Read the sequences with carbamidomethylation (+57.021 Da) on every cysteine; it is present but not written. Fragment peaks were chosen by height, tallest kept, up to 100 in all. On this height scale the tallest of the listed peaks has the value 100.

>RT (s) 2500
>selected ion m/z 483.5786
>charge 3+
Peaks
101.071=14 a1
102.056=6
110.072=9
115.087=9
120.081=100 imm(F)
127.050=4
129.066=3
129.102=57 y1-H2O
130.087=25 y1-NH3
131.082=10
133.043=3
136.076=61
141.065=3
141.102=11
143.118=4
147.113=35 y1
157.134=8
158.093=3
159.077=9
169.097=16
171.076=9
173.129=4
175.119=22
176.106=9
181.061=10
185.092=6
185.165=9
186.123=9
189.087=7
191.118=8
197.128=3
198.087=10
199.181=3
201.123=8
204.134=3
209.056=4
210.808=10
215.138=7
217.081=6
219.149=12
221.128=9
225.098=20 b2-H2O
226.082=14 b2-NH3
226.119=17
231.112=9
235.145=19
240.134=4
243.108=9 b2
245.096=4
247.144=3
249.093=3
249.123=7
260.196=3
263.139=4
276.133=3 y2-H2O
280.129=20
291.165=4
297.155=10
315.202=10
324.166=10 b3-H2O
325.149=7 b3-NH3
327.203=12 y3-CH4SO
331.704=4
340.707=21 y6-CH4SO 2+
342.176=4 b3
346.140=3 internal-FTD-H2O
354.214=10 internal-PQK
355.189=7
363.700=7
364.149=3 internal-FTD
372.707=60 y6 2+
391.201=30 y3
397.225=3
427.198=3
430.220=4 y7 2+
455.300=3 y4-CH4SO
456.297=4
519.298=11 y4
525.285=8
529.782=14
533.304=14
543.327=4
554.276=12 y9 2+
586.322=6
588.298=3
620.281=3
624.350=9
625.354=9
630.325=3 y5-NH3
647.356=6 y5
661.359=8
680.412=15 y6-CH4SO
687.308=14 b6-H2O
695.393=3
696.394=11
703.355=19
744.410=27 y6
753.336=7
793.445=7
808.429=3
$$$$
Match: QNVFTDPQKPM[+15.9949]K, probability 0.99
PTMs: oxidation on M11
Elemental formula: C63H101N17O20S
Intensity explained: 47%
Order taken from the database: Q1-N2, F4-T5, P10-M11

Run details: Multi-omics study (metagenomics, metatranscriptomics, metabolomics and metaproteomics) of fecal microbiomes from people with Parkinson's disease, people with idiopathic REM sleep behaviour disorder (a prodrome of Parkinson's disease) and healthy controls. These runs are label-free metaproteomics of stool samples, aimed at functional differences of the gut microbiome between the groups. Conditions of this sample: organism: human gut metagenome; material: feces. The protease used was trypsin. The data come from Q Exactive HF.